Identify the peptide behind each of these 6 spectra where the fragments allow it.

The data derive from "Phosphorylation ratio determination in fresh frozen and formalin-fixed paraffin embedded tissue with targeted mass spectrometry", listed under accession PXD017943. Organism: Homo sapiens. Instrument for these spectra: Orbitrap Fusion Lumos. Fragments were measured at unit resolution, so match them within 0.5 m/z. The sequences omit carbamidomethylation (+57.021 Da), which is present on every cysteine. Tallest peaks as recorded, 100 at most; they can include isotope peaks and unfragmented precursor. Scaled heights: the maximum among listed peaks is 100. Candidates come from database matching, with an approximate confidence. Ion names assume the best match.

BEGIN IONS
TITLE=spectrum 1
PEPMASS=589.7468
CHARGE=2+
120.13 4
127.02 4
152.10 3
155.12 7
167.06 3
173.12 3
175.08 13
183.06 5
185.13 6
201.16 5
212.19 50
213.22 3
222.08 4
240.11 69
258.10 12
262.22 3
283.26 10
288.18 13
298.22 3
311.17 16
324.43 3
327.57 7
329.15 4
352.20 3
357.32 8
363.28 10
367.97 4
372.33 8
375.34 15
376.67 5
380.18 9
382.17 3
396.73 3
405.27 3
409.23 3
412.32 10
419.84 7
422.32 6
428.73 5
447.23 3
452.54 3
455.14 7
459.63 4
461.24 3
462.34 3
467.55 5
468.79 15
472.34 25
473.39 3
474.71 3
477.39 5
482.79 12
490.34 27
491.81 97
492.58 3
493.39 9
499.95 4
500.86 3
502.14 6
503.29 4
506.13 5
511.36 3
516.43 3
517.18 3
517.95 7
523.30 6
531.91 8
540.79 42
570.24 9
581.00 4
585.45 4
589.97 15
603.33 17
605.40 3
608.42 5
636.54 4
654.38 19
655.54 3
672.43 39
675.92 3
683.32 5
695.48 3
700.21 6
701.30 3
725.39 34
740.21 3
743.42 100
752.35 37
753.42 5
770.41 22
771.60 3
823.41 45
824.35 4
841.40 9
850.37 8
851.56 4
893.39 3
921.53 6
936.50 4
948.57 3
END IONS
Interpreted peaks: 127.02 b2-H2O; 175.08 y1; 240.11 b3-H2O; 258.10 b3; 288.18 y2; 311.17 b4-H2O; 329.15 b4; 357.32 y3-H3PO4; 412.32 y7-H3PO4 2+; 455.14 y3; 468.79 y8-H3PO4 2+; 472.34 y4-H3PO4; 473.39 y4-H3PO4 M+1; 511.36 b6-H3PO4; 540.79 precursor-H3PO4 2+; 570.24 y4; 585.45 y5-H3PO4; 683.32 y5; 752.35 y6-H3PO4; 753.42 y6-H3PO4 M+1; 823.41 y7-H3PO4; 824.35 y7-H3PO4 M+1; 850.37 y6; 851.56 y6 M+1; 936.50 y8-H3PO4
Top candidate: GSLAS(ph)LDS(ph)LR [leaning, 65%] / GS(ph)LASLDS(ph)LR [doubtful, 25%] / GS(ph)LAS(ph)LDSLR [doubtful, 10%]

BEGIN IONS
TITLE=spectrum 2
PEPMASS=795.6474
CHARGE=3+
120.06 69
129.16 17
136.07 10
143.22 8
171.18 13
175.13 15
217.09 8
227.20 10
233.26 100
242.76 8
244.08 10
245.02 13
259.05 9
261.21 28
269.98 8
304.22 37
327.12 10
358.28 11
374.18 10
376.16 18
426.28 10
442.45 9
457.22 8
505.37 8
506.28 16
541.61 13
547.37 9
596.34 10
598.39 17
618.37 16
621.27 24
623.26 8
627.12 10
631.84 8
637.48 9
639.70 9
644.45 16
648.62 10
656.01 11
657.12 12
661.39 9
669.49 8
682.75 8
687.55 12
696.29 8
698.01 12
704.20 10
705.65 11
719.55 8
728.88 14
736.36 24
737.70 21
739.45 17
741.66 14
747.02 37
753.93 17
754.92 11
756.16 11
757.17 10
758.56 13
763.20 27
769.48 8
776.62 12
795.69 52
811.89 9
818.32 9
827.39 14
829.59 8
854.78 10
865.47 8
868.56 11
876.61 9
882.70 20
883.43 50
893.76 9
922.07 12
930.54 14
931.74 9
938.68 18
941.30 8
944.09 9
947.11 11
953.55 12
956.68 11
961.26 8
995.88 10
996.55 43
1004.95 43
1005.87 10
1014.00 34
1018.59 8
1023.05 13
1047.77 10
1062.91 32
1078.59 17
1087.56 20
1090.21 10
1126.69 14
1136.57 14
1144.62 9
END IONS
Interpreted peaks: 120.06 imm F; 175.13 y1; 233.26 a2; 261.21 b2; 304.22 y2; 376.16 b3; 505.37 b4; 506.28 y4; 621.27 y5; 736.36 y6; 776.62 b13-H3PO4 2+; 811.89 y13 2+; 876.61 y14 2+; 883.43 y7; 941.30 y15 2+; 996.55 y8; 1014.00 y17-H3PO4 2+; 1062.91 y17 2+; 1136.57 y18 2+
Top candidate: LFDEEEDSS(ph)EKLFDDSDER [leaning, 70%] / LFDEEEDS(ph)SEKLFDDSDER [doubtful, 30%]

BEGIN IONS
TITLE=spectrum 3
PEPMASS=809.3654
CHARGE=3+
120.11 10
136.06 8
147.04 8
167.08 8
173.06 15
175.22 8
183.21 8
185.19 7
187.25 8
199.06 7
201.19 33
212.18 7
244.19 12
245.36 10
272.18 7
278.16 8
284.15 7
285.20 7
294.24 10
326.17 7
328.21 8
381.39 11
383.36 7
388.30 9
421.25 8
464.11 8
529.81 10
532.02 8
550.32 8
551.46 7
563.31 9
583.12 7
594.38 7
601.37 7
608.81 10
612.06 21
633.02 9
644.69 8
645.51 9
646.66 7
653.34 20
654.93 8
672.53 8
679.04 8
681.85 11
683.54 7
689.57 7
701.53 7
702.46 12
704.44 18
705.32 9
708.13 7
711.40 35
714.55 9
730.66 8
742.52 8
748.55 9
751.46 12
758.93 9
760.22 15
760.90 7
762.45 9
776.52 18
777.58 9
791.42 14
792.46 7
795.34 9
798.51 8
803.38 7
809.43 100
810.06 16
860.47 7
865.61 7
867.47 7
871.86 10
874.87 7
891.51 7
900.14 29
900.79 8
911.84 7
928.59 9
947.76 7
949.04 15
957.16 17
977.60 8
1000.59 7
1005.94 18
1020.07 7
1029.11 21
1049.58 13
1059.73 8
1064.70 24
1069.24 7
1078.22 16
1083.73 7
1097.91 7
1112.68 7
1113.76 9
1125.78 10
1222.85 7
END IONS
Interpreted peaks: 120.11 imm F; 173.06 a2; 175.22 y1; 201.19 b2; 244.19 a3; 272.18 b3; 421.25 y3; 550.32 y4; 742.52 b15 2+; 776.52 y6; 777.58 y6 M+1; 798.51 y12 2+; 871.86 y13 2+; 900.79 y14 2+; 949.04 y15 2+; 957.16 y17-H3PO4 2+; 977.60 y16 2+; 1005.94 y17 2+; 1029.11 y19-H3PO4 2+; 1049.58 y18 2+; 1064.70 y20-H3PO4 2+; 1078.22 y19 2+; 1113.76 y20 2+
Top candidate: AEAGSGGPGFTFTFRS(ph)PEEVFR [fairly confident, 85%] / AEAGSGGPGFT(ph)FTFRSPEEVFR [doubtful, 10%]

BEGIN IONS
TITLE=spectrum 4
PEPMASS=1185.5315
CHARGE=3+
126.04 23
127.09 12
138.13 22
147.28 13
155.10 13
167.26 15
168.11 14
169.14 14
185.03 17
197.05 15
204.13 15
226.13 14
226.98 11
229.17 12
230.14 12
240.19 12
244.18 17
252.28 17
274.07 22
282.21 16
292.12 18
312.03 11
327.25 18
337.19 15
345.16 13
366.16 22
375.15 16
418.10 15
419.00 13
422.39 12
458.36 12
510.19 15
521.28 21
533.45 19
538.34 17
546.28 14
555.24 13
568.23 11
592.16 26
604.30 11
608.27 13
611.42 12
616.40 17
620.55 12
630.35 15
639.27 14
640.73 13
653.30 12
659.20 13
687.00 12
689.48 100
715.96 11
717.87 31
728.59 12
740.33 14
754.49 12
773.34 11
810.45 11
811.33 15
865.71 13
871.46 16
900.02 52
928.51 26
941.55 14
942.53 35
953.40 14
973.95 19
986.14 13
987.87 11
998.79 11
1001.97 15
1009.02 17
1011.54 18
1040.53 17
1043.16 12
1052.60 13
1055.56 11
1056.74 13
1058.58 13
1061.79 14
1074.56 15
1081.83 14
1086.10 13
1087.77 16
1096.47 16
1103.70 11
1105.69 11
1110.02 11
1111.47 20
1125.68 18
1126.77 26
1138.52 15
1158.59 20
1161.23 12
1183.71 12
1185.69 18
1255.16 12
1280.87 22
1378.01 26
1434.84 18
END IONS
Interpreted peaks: no assignments
Top candidate: unidentified

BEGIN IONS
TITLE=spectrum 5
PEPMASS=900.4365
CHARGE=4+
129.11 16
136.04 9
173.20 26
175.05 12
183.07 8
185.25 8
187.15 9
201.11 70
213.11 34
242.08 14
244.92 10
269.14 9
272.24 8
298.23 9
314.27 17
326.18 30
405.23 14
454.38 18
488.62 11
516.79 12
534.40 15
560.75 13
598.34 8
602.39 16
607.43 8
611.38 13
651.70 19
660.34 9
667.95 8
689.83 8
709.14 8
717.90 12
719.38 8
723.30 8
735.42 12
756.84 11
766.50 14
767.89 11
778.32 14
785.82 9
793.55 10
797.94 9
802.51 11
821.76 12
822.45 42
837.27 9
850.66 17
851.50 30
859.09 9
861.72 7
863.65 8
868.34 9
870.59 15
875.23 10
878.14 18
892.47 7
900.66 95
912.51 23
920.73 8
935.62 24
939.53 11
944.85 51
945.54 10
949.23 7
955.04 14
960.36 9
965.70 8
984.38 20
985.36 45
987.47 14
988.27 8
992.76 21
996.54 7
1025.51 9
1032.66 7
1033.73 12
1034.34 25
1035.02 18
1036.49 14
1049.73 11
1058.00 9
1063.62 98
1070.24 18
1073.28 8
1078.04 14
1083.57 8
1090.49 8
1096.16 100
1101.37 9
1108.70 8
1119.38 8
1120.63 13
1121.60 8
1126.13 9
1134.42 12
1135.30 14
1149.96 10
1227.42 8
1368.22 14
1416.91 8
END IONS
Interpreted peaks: 173.20 a2; 175.05 y1; 183.07 b2-H2O; 201.11 b2; 314.27 b3; 405.23 y3; 534.40 y4; 689.83 y17 3+; 778.32 y6; 944.85 y25 3+; 960.36 y8-H3PO4; 984.38 y16 2+ or b27 3+; 985.36 y17-H3PO4 2+; 1063.62 y28 3+; 1096.16 y29 3+; 1119.38 y19 2+; 1149.96 b22 2+; 1368.22 y24 2+
Top candidate: SLIPDIKPLAGQEAVVDLHADDSRIS(ph)EDETER [fairly confident, 95%]

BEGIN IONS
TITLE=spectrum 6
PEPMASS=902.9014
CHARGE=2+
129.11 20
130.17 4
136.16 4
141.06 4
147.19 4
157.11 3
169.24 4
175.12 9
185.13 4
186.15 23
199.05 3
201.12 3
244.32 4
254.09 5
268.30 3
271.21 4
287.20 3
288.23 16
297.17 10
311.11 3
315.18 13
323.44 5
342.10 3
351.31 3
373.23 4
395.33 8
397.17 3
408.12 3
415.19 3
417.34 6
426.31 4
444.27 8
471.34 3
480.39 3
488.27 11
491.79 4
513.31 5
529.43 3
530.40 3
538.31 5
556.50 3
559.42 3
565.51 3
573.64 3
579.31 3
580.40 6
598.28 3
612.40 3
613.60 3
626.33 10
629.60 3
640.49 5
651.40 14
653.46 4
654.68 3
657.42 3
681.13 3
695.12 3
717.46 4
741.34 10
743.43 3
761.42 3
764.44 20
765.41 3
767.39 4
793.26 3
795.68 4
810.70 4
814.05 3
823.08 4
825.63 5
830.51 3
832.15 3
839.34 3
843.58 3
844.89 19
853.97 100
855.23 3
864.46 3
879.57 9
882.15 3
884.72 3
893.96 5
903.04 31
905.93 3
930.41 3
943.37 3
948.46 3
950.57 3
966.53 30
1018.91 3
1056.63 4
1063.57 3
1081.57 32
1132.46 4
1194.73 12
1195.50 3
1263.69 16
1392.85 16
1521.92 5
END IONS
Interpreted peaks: 136.16 imm Y; 157.11 y1-H2O; 169.24 b2-NH3; 175.12 y1; 186.15 b2; 271.21 y2-NH3; 287.20 a3; 288.23 y2; 297.17 b3-H2O; 315.18 b3; 417.34 y3; 426.31 b4-H2O; 444.27 b4; 471.34 y4-NH3; 488.27 y4; 513.31 b5-H3PO4; 626.33 b6-H3PO4; 651.40 y5; 741.34 b7-H3PO4; 761.42 y13-H3PO4 2+; 764.44 y6; 765.41 y6 M+1; 839.34 b7; 853.97 precursor-H3PO4 2+; 879.57 y7; 893.96 precursor-H2O 2+; 943.37 b9-H3PO4; 948.46 y8-H2O; 966.53 y8; 1056.63 b10-H3PO4; 1063.57 y9-H2O; 1081.57 y9; 1194.73 y10; 1263.69 y11-H3PO4; 1392.85 y12-H3PO4
Top candidate: GKEES(ph)LDSDLYAELR [confident, 99%]